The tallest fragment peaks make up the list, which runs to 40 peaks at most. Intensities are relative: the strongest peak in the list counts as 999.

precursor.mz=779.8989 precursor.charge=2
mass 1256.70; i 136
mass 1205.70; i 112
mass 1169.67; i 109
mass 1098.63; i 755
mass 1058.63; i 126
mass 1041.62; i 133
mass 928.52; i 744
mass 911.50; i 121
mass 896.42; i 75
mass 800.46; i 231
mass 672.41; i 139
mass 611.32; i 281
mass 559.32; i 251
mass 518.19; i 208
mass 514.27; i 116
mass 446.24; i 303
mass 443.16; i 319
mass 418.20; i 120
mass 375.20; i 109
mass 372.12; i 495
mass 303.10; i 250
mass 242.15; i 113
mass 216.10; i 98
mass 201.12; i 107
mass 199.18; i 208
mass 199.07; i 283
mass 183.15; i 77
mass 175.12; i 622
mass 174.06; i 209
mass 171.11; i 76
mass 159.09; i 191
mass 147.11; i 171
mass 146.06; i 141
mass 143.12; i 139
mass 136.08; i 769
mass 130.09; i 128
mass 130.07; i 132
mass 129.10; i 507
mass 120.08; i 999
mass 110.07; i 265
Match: (+42.01)-MESAGIQQLLAAER
Reliability: 99%
Other contenders: -
Modified residues: acetylation on the N-terminus
Calculated monoisotopic mass: 1557.7821 Da
Error: +0.7 ppm
Share of listed intensity explained: 55%
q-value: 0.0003
Protein match: V-type proton ATPase subunit G2 (VHA-G2, O82629)
Residues: 1-14
Observed mass: 1557.783 Da
Order not shown by the fragments: A12-E13
Ion assignments:
ion	m/z
y1	175.12
y3	375.20
y4	446.24
y5	559.32
y6	672.41
y7	800.46
y8	928.52
y9	1041.62
y10	1098.63
y11	1169.67
y12	1256.70
b1	174.06
b2	303.10
b5	518.19
y8-NH3	911.50
b3-H2O	372.12
b4-H2O	443.16
a1	146.06
internal-GI-CO	143.12
internal-GI	171.11
internal-SAG	216.10
internal-IQ	242.15

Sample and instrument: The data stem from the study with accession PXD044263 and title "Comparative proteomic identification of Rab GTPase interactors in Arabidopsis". Taxon: Arabidopsis thaliana. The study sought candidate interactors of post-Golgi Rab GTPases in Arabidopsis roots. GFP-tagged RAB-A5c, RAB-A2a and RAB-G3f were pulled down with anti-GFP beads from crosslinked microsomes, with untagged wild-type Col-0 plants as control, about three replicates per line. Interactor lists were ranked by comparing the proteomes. Digestion enzyme: trypsin. The measurements were made on Q Exactive.